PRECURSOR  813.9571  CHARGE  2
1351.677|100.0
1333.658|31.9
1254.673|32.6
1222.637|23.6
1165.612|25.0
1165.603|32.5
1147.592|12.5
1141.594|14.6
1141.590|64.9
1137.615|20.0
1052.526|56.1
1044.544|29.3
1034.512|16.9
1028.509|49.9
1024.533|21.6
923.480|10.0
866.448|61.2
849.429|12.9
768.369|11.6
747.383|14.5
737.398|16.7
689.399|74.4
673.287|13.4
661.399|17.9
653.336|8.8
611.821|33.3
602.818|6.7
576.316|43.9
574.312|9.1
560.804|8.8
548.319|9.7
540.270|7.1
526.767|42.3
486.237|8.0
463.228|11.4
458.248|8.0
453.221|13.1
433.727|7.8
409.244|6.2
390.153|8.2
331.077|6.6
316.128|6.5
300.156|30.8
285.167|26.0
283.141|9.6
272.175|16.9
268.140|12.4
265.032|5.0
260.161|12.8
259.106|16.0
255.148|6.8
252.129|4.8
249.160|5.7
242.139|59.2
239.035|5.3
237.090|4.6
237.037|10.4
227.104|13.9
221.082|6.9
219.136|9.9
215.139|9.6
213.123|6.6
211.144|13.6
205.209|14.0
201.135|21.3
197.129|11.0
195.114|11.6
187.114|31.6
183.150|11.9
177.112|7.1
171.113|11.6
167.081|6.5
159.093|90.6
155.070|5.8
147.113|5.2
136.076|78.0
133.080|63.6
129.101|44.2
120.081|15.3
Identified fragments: 183.150 a2 | 211.144 b2 | 260.161 y2 | 458.248 b8^2+ | 548.319 a5 | 576.316 b5 | 689.399 b6 | 1044.544 b9 | 1141.590 b10 | 1254.673 b11
Ranking:
1) IPEVHIPEEPILQL (80%)
2) IPEVHIPEEPLLQL (20%)
The I/L forms fit the peaks equally well.
Neutral mass: 1625.900 Da

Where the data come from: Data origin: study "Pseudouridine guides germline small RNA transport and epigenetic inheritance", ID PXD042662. Species: Arabidopsis thaliana. The sample: extract: anti-GFP immunoprecipitation. Proteins were proteolysed with trypsin. These spectra were measured on Orbitrap Exploris 480.